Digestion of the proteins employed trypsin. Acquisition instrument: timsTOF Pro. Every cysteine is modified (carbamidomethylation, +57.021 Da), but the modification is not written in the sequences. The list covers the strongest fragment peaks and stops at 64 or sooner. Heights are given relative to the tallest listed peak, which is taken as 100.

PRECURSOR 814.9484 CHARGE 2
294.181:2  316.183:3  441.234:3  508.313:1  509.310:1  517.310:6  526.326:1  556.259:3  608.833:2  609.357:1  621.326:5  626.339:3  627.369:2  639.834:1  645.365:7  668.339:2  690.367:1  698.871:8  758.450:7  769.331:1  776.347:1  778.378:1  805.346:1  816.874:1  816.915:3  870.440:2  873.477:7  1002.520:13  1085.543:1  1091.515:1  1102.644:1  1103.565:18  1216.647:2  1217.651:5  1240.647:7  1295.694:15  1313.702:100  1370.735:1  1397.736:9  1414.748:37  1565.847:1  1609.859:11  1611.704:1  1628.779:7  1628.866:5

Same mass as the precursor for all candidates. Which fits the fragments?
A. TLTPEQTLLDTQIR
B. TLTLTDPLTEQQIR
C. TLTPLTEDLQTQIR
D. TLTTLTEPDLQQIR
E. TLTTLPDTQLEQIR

C fits best.

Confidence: near certain
Annotation: y4 = 517.310; y5 = 645.365; y6 = 758.450; y7 = 873.477; y8 = 1002.520; y9 = 1103.565; y10 = 1216.647; y10++ = 608.833; y11 = 1313.702; y12 = 1414.748; b3 = 316.183; b5 = 526.326; b6 = 627.369; y11-H2O = 1295.694; y12-H2O++ = 698.871; b5-H2O = 508.313; b6-H2O = 609.357; internal PLTE = 441.234; internal PLTED = 556.259